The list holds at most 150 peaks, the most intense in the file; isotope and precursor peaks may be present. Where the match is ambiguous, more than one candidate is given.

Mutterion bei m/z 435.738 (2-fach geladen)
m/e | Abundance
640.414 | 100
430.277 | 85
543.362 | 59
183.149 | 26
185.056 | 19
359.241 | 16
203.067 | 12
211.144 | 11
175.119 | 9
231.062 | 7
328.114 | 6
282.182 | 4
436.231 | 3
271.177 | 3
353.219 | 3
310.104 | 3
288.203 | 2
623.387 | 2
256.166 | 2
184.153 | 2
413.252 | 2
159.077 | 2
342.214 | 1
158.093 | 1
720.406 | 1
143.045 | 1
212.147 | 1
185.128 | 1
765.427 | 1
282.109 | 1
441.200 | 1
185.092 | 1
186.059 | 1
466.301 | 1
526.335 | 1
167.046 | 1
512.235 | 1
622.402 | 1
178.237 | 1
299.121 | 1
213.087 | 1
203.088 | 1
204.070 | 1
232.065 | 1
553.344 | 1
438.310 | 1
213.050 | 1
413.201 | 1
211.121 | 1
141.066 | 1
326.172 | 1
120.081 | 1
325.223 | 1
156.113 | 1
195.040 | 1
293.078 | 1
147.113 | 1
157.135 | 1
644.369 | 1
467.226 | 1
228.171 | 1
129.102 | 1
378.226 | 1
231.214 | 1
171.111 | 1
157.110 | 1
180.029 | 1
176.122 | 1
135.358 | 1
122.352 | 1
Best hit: DDPLAALR
Conf.: 99%
Elemental formula: C37H63N11O13
Calculated mass: 869.4607 Da
Bonds covered: 7 of 7
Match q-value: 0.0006
Neutral mass: 869.461 Da
Annotation:
157.110 y1-H2O
157.135 int(LA-CO)
158.093 y1-NH3
175.119 y1
176.122 y1 iso1
183.149 int(PL-CO)
184.153 int(PL-CO) iso1
185.092 int(DP-CO)
185.128 int(LA)
203.067 a2
204.070 a2 iso1
211.144 int(PL)
212.147 int(PL) iso1
213.050 b2-H2O
213.087 int(DP)
231.062 b2
232.065 b2 iso1
256.166 int(LAA)
271.177 y2-NH3
282.182 int(PLA)
288.203 y2
310.104 b3-H2O
326.172 int(DPL)
328.114 b3
342.214 y3-NH3
353.219 int(PLAA)
359.241 y3
378.226 y7^2
413.201 a4
413.252 y4-NH3
430.277 y4
441.200 b4
466.301 int(PLAAL)
512.235 b5
526.335 y5-NH3
543.362 y5
623.387 y6-NH3
640.414 y6

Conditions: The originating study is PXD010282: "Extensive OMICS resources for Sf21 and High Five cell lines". Species in the dataset: Spodoptera frugiperda and Trichoplusia ni. Sample conditions: strain: High Five; material: cells; extract: tryptic peptides, high pH reversed-phase prefractionated; method: MaxQuant Andromeda peak list, HCD FTMS. Peptides were generated by digestion with trypsin. Where isotope peaks gave a fragment's charge, it was converted to its singly charged m/z.